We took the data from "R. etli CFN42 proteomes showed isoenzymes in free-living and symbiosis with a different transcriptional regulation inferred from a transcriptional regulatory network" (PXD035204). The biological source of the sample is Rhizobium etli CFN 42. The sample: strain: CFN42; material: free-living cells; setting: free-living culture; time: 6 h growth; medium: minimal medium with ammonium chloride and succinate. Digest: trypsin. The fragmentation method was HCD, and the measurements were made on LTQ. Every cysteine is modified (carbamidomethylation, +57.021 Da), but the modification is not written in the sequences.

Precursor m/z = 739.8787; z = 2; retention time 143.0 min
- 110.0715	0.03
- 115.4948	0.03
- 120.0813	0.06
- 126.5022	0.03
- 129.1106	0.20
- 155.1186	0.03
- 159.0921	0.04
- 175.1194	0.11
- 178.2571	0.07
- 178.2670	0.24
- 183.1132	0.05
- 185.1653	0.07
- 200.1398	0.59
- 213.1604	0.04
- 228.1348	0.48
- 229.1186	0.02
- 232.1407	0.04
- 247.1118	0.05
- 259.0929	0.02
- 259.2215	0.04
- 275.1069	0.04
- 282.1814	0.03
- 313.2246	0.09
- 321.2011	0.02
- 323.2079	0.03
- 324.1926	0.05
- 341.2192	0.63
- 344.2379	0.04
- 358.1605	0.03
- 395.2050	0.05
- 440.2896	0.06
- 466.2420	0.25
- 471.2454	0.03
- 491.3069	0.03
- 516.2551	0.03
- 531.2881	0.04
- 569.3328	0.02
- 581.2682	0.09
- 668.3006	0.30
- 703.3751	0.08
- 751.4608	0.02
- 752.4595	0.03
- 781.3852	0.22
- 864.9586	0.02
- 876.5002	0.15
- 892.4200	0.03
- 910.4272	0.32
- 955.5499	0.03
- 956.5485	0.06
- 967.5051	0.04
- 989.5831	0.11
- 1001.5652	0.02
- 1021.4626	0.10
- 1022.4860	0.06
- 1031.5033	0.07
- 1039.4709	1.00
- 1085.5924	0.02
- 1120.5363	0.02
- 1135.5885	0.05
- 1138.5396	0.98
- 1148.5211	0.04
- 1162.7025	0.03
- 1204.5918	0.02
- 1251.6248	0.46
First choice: NLLVEELSDAGYR
Estimated confidence: almost certain
Mods: none
Precursor mass error: +1.1 ppm
Share of listed intensity explained: 76%
Bonds covered: 10 of 12
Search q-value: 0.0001
Protein match: Two-component response regulator protein (RHE_CH02667, Q2K6U8)
Position in protein: 15-27
Organism: Rhizobium etli
Precursor neutral mass: 1477.743 Da
Order not shown by the fragments: N1-L2, G11-Y12
Identified fragments: {"y9": 1039.4709, "y10": 1138.5396, "b3": 341.2192, "a2": 200.1398, "b2": 228.1348, "y11": 1251.6248, "y8": 910.4272, "y6": 668.3006, "y4": 466.2420, "y7": 781.3852, "y1": 175.1194, "y9-18": 1021.4626, "a3": 313.2246, "y5": 581.2682, "internal LV-28": 185.1653, "b4": 440.2896, "y3": 395.2050, "b3-17": 324.1926, "internal LV": 213.1604, "y8-18": 892.4200, "b3-18": 323.2079, "internal LVEE": 471.2454, "internal VEE": 358.1605, "internal VE": 229.1186, "internal EE": 259.0929, "b5": 569.3328, "y10-18": 1120.5363}